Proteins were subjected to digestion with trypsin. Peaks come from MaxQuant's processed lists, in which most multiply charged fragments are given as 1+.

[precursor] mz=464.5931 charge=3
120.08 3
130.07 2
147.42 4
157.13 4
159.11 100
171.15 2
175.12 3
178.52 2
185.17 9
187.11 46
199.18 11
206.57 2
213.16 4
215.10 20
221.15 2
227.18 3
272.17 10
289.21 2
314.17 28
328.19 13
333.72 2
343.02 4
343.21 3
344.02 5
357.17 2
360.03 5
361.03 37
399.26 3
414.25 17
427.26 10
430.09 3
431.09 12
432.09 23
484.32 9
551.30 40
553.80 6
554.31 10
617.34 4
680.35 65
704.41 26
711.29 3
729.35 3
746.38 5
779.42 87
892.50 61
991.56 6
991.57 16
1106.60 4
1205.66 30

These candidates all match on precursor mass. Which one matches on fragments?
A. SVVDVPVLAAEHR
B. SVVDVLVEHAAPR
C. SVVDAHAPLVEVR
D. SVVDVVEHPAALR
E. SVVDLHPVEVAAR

Answer: B, SVVDVLVEHAAPR. Matched ions (b and y): 7 for A, 13 for B, 7 for C, 7 for D and 6 for E.

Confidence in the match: very strong
Labelled peaks: y(1) +R 175.12, y(2) +P 272.17, y(3) +A 343.21, y(4) +A 414.25, y(5) +H 551.30, y(6) +E 680.35, y(7) +V 779.42, y(8) +L 892.50, y(9) +V 991.57, y(10) +D 1106.60, y(10)^2+ 553.80, y(11) +V 1205.66, b(2) +SV 187.11, a(2) 159.11, int(VL-CO) 185.17, int(VL) 213.16, int(VD) 215.10, int(VVD) 314.17, int(DVL) 328.19, int(VDVL) 427.26